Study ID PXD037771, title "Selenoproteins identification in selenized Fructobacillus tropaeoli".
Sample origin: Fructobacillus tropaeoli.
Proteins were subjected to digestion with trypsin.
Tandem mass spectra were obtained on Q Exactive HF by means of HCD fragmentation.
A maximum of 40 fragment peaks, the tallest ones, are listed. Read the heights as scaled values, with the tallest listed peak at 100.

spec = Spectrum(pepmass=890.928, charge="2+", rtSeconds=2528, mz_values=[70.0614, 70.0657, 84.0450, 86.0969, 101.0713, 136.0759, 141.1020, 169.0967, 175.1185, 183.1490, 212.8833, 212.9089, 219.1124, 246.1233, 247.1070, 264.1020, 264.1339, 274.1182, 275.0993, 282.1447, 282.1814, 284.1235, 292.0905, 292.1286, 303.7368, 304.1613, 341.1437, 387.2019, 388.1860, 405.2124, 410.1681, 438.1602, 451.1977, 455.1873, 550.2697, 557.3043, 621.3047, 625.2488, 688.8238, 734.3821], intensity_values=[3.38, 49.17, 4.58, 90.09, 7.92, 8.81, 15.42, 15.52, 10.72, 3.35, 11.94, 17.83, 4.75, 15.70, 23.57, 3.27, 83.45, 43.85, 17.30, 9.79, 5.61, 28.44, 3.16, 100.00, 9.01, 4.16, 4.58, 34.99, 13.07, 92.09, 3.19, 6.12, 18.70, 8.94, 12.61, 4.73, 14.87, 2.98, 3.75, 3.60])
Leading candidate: QYLPADGNSTLAVM(+15.99)ER
Conf.: 0.99
Runners-up: none in contention
Chemical formula: C75H121N21O27S | Backbone bonds with an ion: 8 of 15 | Protein: Phosphoketolase (FTRO_0080320, A0A3F3H105) | Protein positions: 574-589
Assigned peaks: imm P 70.0657, imm E-H2O 84.0450, imm L/I 86.0969, a1 101.0713, imm Y 136.0759, internal PA-CO 141.1020, internal PA 169.0967, y1 175.1185, a2 264.1339, b2-H2O 274.1182, b2-NH3 275.0993, internal LPA 282.1814, internal PAD 284.1235, b2 292.1286, y2 304.1613, internal PADG 341.1437, b3-H2O 387.2019, b3-NH3 388.1860, b3 405.2124, y3 451.1977, internal PADGN 455.1873, y4 550.2697, y5-CH4SO 557.3043, y5 621.3047, y13²⁺ 688.8238, y6 734.3821